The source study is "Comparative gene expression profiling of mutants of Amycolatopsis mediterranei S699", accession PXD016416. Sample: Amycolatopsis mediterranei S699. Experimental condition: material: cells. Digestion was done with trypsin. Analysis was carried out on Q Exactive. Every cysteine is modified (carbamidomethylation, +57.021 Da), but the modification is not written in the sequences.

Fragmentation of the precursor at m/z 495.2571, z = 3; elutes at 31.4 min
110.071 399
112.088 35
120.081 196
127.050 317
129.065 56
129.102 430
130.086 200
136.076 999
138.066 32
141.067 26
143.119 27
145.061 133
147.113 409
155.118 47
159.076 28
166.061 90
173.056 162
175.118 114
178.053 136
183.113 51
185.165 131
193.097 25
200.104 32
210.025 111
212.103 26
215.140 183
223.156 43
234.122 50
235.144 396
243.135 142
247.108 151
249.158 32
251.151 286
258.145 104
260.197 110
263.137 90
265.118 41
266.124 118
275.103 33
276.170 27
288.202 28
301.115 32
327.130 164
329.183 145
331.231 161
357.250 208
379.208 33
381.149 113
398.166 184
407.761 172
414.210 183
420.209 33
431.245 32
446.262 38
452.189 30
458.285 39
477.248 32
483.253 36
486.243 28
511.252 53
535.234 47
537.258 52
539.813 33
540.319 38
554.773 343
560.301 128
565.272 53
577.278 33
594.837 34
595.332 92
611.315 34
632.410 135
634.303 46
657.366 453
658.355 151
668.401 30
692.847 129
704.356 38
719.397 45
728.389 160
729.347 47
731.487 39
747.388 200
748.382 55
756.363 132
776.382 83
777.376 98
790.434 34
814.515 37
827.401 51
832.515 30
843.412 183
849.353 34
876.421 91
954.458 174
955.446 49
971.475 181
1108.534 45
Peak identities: y1 +K at 147.11; y2 +L at 260.20; y3 +A at 331.23; y4 +D at 446.26; y5 +N at 560.30; y6 +P at 657.37; y6 2+ at 329.18; y7 +A at 728.39; y8 +D at 843.41; y9 +Q at 971.48; y9 2+ at 486.24; y10 +H at 1108.53; y10 2+ at 554.77; y11 2+ +L at 611.32; y12 2+ +Y at 692.85; b2 +VY at 263.14; b6 at 756.36; b7 +A at 827.40; b7 2+ at 414.21; b10 2+ +PND at 577.28; y1-H2O at 129.10; y1-NH3 at 130.09; y9-NH3 at 954.46; a2 at 235.14; int PN at 212.10; int LH-CO at 223.16; int LH at 251.15; int HQ at 266.12; int NDA at 301.12; int PND at 327.13; int LHQ at 379.21; int HQD at 381.15; int DAPN at 398.17; int HQDA at 452.19; int PNDAL at 511.25; imm. H at 110.07; imm. Y at 136.08
Hits:
1. VYLHQDAPNDALK - secure
PTMs: none | Protein match: XRE family transcriptional regulator (RAM_00455, A0A9R0NQ70) | Taxon: Amycolatopsis mediterranei | Order not shown by the fragments: none